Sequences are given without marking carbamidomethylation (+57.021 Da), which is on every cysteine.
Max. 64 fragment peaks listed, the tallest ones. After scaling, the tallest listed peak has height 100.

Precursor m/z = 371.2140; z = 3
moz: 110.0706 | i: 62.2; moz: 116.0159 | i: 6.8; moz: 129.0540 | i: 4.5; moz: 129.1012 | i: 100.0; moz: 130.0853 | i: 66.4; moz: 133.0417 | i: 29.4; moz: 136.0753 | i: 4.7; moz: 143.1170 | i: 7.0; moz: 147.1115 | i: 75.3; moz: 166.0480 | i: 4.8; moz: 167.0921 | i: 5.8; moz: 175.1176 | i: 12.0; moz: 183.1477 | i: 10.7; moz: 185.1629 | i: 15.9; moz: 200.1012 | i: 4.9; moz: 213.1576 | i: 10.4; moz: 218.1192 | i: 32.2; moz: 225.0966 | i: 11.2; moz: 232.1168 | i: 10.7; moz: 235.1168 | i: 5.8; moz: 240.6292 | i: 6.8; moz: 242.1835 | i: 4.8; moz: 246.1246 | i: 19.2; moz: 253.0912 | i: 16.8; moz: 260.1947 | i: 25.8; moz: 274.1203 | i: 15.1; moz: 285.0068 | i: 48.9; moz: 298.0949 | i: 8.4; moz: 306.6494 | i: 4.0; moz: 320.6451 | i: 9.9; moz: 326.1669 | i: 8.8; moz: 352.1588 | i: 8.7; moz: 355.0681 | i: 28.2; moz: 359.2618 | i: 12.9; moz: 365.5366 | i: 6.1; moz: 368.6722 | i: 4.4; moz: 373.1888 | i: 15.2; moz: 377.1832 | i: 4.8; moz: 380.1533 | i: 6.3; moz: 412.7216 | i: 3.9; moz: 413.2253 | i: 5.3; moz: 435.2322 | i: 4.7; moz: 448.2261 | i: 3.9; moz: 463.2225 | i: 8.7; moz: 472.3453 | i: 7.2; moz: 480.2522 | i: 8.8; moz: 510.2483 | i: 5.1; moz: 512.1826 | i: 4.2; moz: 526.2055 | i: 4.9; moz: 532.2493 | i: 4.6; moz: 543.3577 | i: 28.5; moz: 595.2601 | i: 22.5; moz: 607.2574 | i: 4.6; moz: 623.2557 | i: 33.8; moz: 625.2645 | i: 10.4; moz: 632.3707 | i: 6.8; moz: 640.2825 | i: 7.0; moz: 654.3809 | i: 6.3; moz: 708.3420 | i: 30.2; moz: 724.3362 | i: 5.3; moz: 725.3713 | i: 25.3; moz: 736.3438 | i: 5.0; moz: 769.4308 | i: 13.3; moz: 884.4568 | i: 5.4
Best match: KVDHCIVIK
ID confidence: almost certain
Mods: only the fixed ones
Formula: C49H86N14O13S
Theoretical neutral mass: 1110.6220 Da
Cleavages seen: 7 of 8
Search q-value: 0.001
Protein match: Inositol-3-phosphate synthase (DASC09_017310, A0AAV5QIA6)
Precursor neutral mass: 1110.620 Da
Order taken from the database: K1-V2
What each peak is:
| m/z | ion |
|---|---|
| 110.0706 | immonium H |
| 129.1012 | y1-H2O+ |
| 130.0853 | y1-NH3+ |
| 133.0417 | immonium C(cam) |
| 147.1115 | y1+ |
| 232.1168 | b4-NH3++ |
| 240.6292 | b4++ |
| 242.1835 | y2-H2O+ |
| 260.1947 | y2+ |
| 320.6451 | b5++ |
| 326.1669 | b3-NH3+ |
| 352.1588 | int. VDH |
| 359.2618 | y3+ |
| 365.5366 | precursor-NH3+++ |
| 368.6722 | b6-NH3++ |
| 373.1888 | int. CIV |
| 377.1832 | b6++ |
| 463.2225 | b4-NH3+ |
| 472.3453 | y4+ |
| 480.2522 | b4+ |
| 510.2483 | int. HCIV |
| 526.2055 | int. DHCI |
| 623.2557 | b5-NH3+ |
| 632.3707 | y5+ |
| 640.2825 | b5+ |
| 736.3438 | b6-NH3+ |
| 769.4308 | y6+ |
| 884.4568 | y7+ |

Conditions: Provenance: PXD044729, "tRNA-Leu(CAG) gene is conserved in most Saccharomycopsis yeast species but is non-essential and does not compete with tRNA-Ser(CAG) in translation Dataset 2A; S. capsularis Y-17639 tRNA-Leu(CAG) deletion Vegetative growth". The analysed material came from Saccharomycopsis capsularis. Sample conditions: strain: NRRL Y-17639; genotype: tRNA-Leu(CAG) deletion; material: cells; medium: YPD agar; time: 3 days vegetative growth. The peptides come from proteins digested with trypsin. Data were collected on Q Exactive. Note that fragments of known charge are reported as if singly charged.